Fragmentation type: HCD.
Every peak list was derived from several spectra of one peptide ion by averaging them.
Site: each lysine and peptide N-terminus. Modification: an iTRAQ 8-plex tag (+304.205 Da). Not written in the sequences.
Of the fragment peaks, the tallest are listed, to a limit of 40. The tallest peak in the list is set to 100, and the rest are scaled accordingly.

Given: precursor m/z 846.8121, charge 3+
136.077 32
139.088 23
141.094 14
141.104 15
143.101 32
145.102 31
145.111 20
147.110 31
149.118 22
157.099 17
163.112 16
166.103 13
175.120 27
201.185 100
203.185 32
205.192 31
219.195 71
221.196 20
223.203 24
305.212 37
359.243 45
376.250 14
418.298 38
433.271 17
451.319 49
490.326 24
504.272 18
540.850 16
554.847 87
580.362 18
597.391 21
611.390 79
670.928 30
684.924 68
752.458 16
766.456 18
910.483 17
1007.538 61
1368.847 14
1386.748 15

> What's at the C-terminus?
K, that is, lysine.

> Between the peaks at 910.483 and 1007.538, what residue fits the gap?
The interval measures 97.055 and matches proline (P), residue mass 97.053.

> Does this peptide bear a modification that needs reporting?
The answer is no.

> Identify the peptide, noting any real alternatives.
  IKEELFYPSNEEK (prob. 0.99)

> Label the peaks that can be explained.
- immonium Y, 136.077
- intact tag, 305.212
- b1, 418.298
- y1, 451.319
- b3^2, 490.326
- y6^2, 504.272
- b4^2, 554.847
- y2, 580.362
- b5^2, 611.390
- b6^2, 684.924
- b7^2, 766.456
- y5, 910.483
- y6, 1007.538
- b6, 1368.847

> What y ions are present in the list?
y1, y2, y5 and y6.

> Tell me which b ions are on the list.
b1, b3, b4, b5, b6 and b7.

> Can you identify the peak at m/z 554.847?
Identity of m/z 554.847: b4^2 - the first 4 residues (IKEE), charge 2+.

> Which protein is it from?
ATP-dependent RNA helicase RhlB (rhlB, P0A8J8), residues 231 to 243.